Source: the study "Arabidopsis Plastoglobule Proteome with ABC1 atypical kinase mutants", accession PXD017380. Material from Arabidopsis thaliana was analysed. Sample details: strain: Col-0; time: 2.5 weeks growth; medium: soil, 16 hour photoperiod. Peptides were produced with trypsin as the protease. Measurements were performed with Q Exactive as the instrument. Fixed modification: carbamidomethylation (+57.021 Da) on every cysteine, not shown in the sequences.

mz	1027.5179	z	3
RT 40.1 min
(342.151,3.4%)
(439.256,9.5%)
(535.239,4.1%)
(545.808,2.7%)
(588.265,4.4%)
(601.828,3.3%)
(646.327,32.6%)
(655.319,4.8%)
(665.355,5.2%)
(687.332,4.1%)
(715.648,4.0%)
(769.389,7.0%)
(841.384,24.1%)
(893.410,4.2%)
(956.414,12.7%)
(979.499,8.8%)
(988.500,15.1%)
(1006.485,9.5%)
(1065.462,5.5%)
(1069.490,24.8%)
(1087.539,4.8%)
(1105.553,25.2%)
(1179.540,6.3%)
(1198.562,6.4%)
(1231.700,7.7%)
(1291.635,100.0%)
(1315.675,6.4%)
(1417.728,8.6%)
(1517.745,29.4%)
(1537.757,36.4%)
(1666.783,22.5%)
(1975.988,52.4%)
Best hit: YAAISQDSGLVPIVEP(ox)EILLDGEHDIDR (outside chance)
Ion assignments:
(342.151,3.4%) <unknown>
(439.256,9.5%) <int(PIVE)>
(535.239,4.1%) <y9 2+>
(545.808,2.7%) <unknown>
(588.265,4.4%) <unknown>
(601.828,3.3%) <unknown>
(646.327,32.6%) <unknown>
(655.319,4.8%) <y5>
(665.355,5.2%) <unknown>
(687.332,4.1%) <unknown>
(715.648,4.0%) <unknown>
(769.389,7.0%) <y13 2+>
(841.384,24.1%) <y7>
(893.410,4.2%) <b9>
(956.414,12.7%) <y8>
(979.499,8.8%) <y17-H2O 2+>
(988.500,15.1%) <y17 2+>
(1006.485,9.5%) <b10>
(1065.462,5.5%) <unknown>
(1069.490,24.8%) <y9>
(1087.539,4.8%) <b11-H2O>
(1105.553,25.2%) <b11>
(1179.540,6.3%) <unknown>
(1198.562,6.4%) <unknown>
(1231.700,7.7%) <unknown>
(1291.635,100.0%) <unknown>
(1315.675,6.4%) <b13>
(1417.728,8.6%) <unknown>
(1517.745,29.4%) <unknown>
(1537.757,36.4%) <y13>
(1666.783,22.5%) <y14>
(1975.988,52.4%) <y17>